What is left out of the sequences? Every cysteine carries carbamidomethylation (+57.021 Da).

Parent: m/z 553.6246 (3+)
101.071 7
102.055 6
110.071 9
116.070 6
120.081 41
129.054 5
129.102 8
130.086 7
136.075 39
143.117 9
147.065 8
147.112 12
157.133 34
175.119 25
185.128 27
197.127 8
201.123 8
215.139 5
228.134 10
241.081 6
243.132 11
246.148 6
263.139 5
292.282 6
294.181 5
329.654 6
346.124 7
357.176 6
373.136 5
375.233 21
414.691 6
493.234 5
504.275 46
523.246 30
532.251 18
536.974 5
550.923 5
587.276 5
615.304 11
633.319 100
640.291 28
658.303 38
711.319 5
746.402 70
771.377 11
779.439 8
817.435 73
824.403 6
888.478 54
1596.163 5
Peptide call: IATEDQLAAIEETVR (99%)
Modified residues: none
Elemental formula: C70H119N19O27
Explained intensity: 66%
Cleavages seen: 9 of 14
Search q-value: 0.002
Source protein: Pyruvate dehydrogenase E1 component subunit alpha, mitochondrial (pdhA, Q54C70)
Protein positions: 320-334
Measured neutral mass: 1657.852 Da
Residues whose order the peaks leave open: I1-A2, T3-Q6, T13-V14
Assigned peaks:
101.071 7 immonium Q
102.055 6 immonium E
110.071 9 unassigned
116.070 6 unassigned
120.081 41 unassigned
129.054 5 unassigned
129.102 8 unassigned
130.086 7 unassigned
136.075 39 unassigned
143.117 9 unassigned
147.065 8 unassigned
147.112 12 unassigned
157.133 34 a2
175.119 25 y1
185.128 27 b2
197.127 8 unassigned
201.123 8 internal TV
215.139 5 internal IE-CO
228.134 10 unassigned
241.081 6 unassigned
243.132 11 internal IE
246.148 6 unassigned
263.139 5 unassigned
292.282 6 unassigned
294.181 5 unassigned
329.654 6 unassigned
346.124 7 internal TED
357.176 6 internal DQL
373.136 5 internal EDQ
375.233 21 y3
414.691 6 unassigned
493.234 5 unassigned
504.275 46 y4
523.246 30 unassigned
532.251 18 unassigned
536.974 5 unassigned
550.923 5 unassigned
587.276 5 unassigned
615.304 11 y5-H2O
633.319 100 y5
640.291 28 b6-H2O
658.303 38 b6
711.319 5 unassigned
746.402 70 y6
771.377 11 unassigned
779.439 8 unassigned
817.435 73 y7
824.403 6 b8-H2O
888.478 54 y8
1596.163 5 unassigned

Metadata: The study's record names Dictyostelium discoideum and Salmonella enterica subsp. enterica serovar Typhimurium str. 14028S. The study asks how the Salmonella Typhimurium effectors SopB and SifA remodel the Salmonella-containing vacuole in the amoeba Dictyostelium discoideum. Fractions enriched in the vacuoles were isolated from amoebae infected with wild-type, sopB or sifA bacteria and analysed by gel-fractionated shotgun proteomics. Conditions of this sample: fraction: gel slice 7. The proteins were cleaved with trypsin. Tandem mass spectra were obtained on Q Exactive by means of HCD fragmentation.